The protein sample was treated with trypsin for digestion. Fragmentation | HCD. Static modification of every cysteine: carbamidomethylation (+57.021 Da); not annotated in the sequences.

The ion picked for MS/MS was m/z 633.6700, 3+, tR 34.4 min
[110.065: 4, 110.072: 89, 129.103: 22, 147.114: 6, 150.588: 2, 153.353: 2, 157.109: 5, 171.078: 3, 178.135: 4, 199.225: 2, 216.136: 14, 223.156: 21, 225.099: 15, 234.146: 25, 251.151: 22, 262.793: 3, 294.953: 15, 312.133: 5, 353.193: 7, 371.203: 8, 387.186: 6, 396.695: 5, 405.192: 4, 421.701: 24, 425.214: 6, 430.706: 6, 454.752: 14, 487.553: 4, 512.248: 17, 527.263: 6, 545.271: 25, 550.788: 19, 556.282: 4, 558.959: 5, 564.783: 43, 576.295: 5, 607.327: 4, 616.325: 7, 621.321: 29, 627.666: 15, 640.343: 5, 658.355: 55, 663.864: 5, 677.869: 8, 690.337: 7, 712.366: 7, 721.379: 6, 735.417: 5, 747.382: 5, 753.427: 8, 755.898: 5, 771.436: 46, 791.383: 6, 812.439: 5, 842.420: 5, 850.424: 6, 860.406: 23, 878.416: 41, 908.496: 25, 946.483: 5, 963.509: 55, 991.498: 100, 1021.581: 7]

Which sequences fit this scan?
RQFGSNTSLHLLSSHSK - 0.99

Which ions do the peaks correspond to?
110.072: immonium H, 129.103: y1-H2O, 147.114: y1, 216.136: y2-H2O, 223.156: internal LH-CO, 225.099: internal SH, 234.146: y2, 251.151: internal LH, 312.133: internal SSH, 353.193: y3-H2O, 371.203: y3, 387.186: b7-H2O++, 425.214: internal LSSH, 430.706: b8-H2O++, 454.752: y8++, 527.263: y5-H2O, 545.271: y5, 564.783: b10++, 576.295: b5, 621.321: b11++, 627.666: parent-H2O+++, 640.343: y6-H2O, 658.355: y6, 677.869: b12++, 690.337: b6, 721.379: b13++, 753.427: y7-H2O, 755.898: b14-H2O++, 771.436: y7, 791.383: b7, 850.424: a8, 860.406: b8-H2O, 878.416: b8, 908.496: y8, 963.509: a9, 991.498: b9, 1021.581: y9

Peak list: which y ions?
y1, y2, y3, y5, y6, y7, y8 and y9.